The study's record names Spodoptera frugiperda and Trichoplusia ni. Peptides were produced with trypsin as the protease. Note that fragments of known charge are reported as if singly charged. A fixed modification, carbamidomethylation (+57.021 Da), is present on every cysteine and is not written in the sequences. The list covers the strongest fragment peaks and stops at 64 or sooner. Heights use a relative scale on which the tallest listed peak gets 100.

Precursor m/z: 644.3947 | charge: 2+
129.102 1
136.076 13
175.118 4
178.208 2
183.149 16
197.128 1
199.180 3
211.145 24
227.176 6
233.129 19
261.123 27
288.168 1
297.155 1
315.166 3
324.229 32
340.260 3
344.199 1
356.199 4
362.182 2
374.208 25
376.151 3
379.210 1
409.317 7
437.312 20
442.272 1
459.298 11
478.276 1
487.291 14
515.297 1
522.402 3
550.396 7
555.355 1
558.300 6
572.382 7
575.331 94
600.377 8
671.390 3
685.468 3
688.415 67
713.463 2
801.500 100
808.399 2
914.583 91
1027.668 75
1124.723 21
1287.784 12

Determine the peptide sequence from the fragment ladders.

The neutral mass is 1286.775 Da for the 2+ precursor at m/z 644.3947.

y ions: C-terminus first, starting mass water plus a proton (19.018):
y1 175.118: +156.100 = R
y3 379.210: +204.092 = a gap that fits F + G (order open)
y4 478.276: +99.066 = V
y5 575.331: +97.055 = P
y6 688.415: +113.084 = L/I
y7 801.500: +113.085 = L/I
y8 914.583: +113.083 = L/I
y9 1027.668: +113.085 = L/I
y10 1124.723: +97.055 = P
Difference between MH+ and the last y ion: 163.06 = Y

b ions, from the N-terminus, starting at a proton (1.007):
b2 261.123: +260.116 = a gap that fits L/I + M(+15.99), or P + Y (order open)
b3 374.208: +113.085 = L/I
b4 487.291: +113.083 = L/I
b5 600.377: +113.086 = L/I
b6 713.463: +113.086 = L/I

These steps get as far as YPLLLLPV[gap 204.092]R, leaving the gaps open. L is written for L/I.

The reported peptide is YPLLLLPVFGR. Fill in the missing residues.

- FG: calculated 204.090, observed 204.092
Its calculated mass is 1286.775 Da, and the precursor gives 1286.775.

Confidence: 99%
Peak annotations: 175.12 (y1 +R), 379.21 (y3 +FG), 478.28 (y4 +V), 575.33 (y5 +P), 288.17 (y5++), 688.42 (y6 +L), 801.50 (y7 +L), 914.58 (y8 +L), 1027.67 (y9 +L), 1124.72 (y10 +P), 261.12 (b2 +YP), 374.21 (b3 +L), 487.29 (b4 +L), 600.38 (b5 +L), 713.46 (b6 +L), 362.18 (y3-NH3), 558.30 (y5-NH3), 671.39 (y6-NH3), 356.20 (b3-H2O), 233.13 (a2), 459.30 (a4), 572.38 (a5), 685.47 (a6), 1287.78 (parent), 183.15 (internal PL-CO), 197.13 (internal PV), 199.18 (internal LL-CO), 211.15 (internal PL), 227.18 (internal LL), 324.23 (internal PLL), 340.26 (internal LLL), 344.20 (internal PVF), 437.31 (internal PLLL), 550.40 (internal PLLLL), 136.08 (imm Y)